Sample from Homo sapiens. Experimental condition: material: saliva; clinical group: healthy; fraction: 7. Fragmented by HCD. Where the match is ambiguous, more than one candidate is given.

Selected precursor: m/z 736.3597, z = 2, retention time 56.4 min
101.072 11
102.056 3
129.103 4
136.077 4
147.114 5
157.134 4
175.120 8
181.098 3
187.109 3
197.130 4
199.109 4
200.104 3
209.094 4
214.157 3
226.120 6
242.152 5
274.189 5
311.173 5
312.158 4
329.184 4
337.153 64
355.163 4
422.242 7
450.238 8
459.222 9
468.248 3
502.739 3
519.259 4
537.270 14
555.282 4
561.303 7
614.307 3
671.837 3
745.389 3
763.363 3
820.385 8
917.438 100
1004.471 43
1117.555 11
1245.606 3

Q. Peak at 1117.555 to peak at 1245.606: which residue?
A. Taking the difference yields 128.051, in agreement with glutamine (Q), residue mass 128.059.

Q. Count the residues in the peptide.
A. 14 residues.

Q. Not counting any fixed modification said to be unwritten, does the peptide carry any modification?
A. Modifications to report: none.

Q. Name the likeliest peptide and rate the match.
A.
* EPQLSPGSDASEVR (99%)

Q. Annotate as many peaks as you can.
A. 101.072 -> immonium Q | 102.056 -> a1 | 175.120 -> y1 | 199.109 -> a2 | 209.094 -> b2-H2O | 214.157 -> int. QL-CO | 226.120 -> int. PQ | 242.152 -> int. QL | 274.189 -> y2 | 311.173 -> int. QLS-H2O | 329.184 -> int. QLS | 337.153 -> b3-H2O | 355.163 -> b3 | 450.238 -> b4-H2O | 459.222 -> y9(2+) | 468.248 -> b4 | 502.739 -> y10(2+) | 537.270 -> b5-H2O | 555.282 -> b5 | 561.303 -> y5 | 614.307 -> y12-H2O(2+) | 671.837 -> y13(2+) | 763.363 -> y7 | 820.385 -> y8 | 917.438 -> y9 | 1004.471 -> y10 | 1117.555 -> y11 | 1245.606 -> y12